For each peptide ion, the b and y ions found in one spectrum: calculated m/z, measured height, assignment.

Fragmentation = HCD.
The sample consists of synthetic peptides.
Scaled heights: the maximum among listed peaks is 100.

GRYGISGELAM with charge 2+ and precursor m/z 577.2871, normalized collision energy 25
- 150.06 55 = y1
- 214.13 3 = b2
- 221.10 56 = y2
- 334.18 8 = y3
- 410.70 21 = b8(2+)
- 434.21 1 = b4
- 467.24 42 = b9(2+)
- 502.76 38 = b10(2+)
- 547.30 14 = b5
- 607.28 2 = y6
- 634.33 7 = b6
- 691.35 4 = b7
- 820.39 77 = b8
- 933.48 100 = b9
- 940.44 2 = y9
- 1004.52 71 = b10

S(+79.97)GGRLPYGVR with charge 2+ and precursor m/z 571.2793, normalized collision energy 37
- 175.12 59 = y1
- 274.19 3 = y2
- 296.17 7 = y5(2+)
- 331.21 7 = y3
- 352.71 2 = y6(2+)
- 430.76 3 = y7(2+)
- 459.27 6 = y8(2+)
- 487.78 100 = y9(2+)
- 494.27 7 = y4
- 591.32 85 = y5
- 704.41 42 = y6

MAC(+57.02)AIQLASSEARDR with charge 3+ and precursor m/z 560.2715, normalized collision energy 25
- 175.12 3 = y1
- 203.08 16 = b2
- 363.12 11 = b3
- 410.70 2 = y7(2+)
- 434.15 5 = b4
- 446.22 5 = y8(2+)
- 502.76 8 = y9(2+)
- 547.24 2 = b5
- 566.79 29 = y10(2+)
- 623.33 32 = y11(2+)
- 658.85 52 = y12(2+)
- 738.86 100 = y13(2+)
- 774.38 51 = y14(2+)

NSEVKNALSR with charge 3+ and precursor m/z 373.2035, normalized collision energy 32
- 175.12 35 = y1
- 188.12 2 = y3(2+)
- 202.08 6 = b2
- 262.15 100 = y2
- 331.12 4 = b3
- 344.71 18 = y6(2+)
- 375.24 43 = y3
- 394.24 8 = y7(2+)
- 430.19 1 = b4
- 446.27 42 = y4
- 502.28 4 = y9(2+)
- 560.32 73 = y5
- 688.41 27 = y6
- 787.48 7 = y7

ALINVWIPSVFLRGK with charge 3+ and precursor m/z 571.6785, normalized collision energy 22
- 185.13 28 = b2
- 298.21 9 = b3
- 412.26 5 = b4
- 452.27 16 = y8(2+)
- 508.82 9 = y9(2+)
- 511.32 9 = b5
- 601.86 68 = y10(2+)
- 620.39 1 = y5
- 651.39 27 = y11(2+)
- 697.40 1 = b6
- 708.41 92 = y12(2+)
- 764.95 100 = y13(2+)
- 810.49 2 = b7
- 903.54 17 = y8
- 1016.63 3 = y9

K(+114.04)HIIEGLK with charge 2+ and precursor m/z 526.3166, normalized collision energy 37
- 147.11 100 = y1
- 260.20 13 = y2
- 317.22 52 = y3
- 380.20 73 = b2
- 405.25 38 = y7(2+)
- 446.26 36 = y4
- 493.29 61 = b3
- 559.34 52 = y5
- 606.37 19 = b4
- 672.43 69 = y6
- 735.41 18 = b5
- 792.44 51 = b6
- 809.49 42 = y7
- 905.52 14 = b7

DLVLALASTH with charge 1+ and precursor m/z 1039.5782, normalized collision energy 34
- 156.08 92 = y1
- 229.12 57 = b2
- 257.12 48 = y2
- 328.19 100 = b3
- 344.16 39 = y3
- 415.19 40 = y4
- 441.27 42 = b4
- 512.31 65 = b5
- 528.28 20 = y5
- 625.39 17 = b6

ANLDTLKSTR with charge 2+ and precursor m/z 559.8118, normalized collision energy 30
- 175.12 12 = y1
- 186.09 90 = b2
- 276.17 6 = y2
- 299.17 11 = b3
- 353.22 15 = y6(2+)
- 363.20 44 = y3
- 410.73 19 = y7(2+)
- 414.20 8 = b4
- 467.27 57 = y8(2+)
- 491.29 39 = y4
- 515.25 6 = b5
- 524.29 44 = y9(2+)
- 604.38 32 = y5
- 628.33 3 = b6
- 705.43 59 = y6
- 820.45 100 = y7
- 933.54 50 = y8